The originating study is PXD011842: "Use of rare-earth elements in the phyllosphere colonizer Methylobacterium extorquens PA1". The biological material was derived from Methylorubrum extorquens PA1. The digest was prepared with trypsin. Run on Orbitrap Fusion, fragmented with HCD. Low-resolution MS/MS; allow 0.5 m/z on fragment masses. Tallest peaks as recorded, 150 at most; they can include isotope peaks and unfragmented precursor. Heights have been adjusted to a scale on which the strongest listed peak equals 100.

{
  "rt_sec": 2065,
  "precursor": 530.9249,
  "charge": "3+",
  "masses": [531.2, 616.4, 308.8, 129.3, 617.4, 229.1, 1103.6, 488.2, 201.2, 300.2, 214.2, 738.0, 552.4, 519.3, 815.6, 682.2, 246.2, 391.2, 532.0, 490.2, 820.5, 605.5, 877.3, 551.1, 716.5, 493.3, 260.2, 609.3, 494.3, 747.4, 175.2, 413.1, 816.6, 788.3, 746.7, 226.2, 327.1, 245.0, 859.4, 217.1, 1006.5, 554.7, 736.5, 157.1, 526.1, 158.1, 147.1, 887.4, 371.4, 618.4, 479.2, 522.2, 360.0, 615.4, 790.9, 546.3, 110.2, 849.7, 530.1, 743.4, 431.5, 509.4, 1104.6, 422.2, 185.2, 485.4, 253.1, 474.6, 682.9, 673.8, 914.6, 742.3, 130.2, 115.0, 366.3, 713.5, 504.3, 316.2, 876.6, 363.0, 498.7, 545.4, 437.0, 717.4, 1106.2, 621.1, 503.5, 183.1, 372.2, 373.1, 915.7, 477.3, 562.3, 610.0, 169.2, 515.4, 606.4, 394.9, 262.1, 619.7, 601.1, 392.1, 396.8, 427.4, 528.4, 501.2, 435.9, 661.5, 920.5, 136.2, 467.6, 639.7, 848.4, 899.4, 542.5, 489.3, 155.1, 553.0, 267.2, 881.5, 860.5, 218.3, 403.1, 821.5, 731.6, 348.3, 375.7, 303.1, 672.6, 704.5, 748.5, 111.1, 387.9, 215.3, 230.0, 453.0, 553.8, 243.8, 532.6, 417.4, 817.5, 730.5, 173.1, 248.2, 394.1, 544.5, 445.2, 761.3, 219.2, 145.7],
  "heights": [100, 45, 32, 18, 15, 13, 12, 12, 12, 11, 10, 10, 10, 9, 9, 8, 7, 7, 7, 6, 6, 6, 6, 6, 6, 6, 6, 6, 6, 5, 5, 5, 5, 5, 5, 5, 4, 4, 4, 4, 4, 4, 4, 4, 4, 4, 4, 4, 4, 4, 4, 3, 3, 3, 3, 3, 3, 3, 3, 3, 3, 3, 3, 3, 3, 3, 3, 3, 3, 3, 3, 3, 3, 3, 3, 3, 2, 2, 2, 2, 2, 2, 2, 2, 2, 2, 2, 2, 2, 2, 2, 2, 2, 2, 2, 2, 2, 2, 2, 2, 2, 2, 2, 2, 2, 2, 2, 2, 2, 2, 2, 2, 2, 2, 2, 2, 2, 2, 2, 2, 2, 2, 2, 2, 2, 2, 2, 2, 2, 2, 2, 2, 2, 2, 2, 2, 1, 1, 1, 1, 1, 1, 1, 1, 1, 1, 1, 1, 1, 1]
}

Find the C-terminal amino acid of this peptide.
Arginine, written R.

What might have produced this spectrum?
VEMKPFAGDPQSER
Assignment confidence: 0.99

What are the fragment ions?
y5 or y11^2 616.4
y5^2 308.8
b2 229.1
y10 1103.6
b4 or b9^2 488.2
a2 201.2
y10^2 552.4
y4 519.3
y12^2 682.2
y3 391.2
y4^2 260.2
y1 175.2
y7 788.3
y13^2 746.7
y8 859.4
y9 1006.5
y1-18 157.1
y10 13C 1104.6
y3 13C 392.1

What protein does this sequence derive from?
Uncharacterized protein (KEC54_10290, A0AAX3WKG7), residues 188 to 201 (other genes whose proteins hold it: 2).

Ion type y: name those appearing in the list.
y1, y3, y4, y5, y7, y8, y9, y10, y12 and y13.